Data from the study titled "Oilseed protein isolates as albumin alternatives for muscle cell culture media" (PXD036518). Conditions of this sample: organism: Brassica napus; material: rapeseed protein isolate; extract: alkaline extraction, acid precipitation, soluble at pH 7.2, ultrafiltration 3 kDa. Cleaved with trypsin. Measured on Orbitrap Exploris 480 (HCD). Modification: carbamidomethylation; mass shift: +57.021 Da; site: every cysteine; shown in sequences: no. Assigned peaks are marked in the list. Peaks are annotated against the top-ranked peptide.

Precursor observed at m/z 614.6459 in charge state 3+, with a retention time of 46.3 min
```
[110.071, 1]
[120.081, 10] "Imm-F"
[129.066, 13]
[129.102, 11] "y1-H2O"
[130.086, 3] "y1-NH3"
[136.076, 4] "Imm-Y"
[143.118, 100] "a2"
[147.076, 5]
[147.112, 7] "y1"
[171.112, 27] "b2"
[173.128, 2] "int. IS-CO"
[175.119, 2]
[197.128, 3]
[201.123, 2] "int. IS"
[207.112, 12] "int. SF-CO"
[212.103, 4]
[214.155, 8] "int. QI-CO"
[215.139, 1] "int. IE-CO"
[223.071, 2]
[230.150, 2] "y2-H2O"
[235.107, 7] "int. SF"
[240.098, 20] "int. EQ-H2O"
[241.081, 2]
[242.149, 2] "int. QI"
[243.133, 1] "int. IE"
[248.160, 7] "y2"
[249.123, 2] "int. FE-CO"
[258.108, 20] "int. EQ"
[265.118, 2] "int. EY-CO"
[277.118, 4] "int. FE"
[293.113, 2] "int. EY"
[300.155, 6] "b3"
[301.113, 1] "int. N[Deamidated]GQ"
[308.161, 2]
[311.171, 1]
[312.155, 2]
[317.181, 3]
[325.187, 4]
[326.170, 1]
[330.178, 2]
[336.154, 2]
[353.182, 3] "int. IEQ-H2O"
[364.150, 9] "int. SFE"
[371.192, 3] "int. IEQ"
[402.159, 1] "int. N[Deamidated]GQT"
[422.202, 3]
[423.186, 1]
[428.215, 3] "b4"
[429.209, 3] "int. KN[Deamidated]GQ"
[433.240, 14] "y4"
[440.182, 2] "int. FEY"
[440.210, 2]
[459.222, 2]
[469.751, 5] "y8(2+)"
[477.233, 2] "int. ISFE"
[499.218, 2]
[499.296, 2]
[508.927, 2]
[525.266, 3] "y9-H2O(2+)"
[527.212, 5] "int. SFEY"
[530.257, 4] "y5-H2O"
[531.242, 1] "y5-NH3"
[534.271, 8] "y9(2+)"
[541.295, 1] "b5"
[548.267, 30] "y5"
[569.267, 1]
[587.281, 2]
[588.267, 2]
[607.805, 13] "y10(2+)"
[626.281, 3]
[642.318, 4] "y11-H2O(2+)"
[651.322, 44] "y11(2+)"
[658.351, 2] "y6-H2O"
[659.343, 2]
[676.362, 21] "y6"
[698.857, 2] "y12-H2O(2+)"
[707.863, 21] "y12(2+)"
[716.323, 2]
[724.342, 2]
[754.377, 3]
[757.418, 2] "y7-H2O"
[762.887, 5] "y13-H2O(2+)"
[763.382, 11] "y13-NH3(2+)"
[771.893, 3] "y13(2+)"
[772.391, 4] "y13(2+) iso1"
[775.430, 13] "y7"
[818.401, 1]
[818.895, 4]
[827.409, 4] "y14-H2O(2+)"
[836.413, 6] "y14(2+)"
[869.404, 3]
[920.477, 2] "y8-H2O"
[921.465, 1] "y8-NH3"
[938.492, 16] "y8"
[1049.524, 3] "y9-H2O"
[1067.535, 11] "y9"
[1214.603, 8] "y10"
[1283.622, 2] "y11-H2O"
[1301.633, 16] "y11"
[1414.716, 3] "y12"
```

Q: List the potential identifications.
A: GIEQISFEYVKN[Deamidated]GQTK
How sure: 0.98

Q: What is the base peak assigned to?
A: The identity of the m/z 143.118 peak is a2: the first 2 residues (GI), charge 1+, minus CO.

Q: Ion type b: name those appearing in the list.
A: b2, b3, b4 and b5.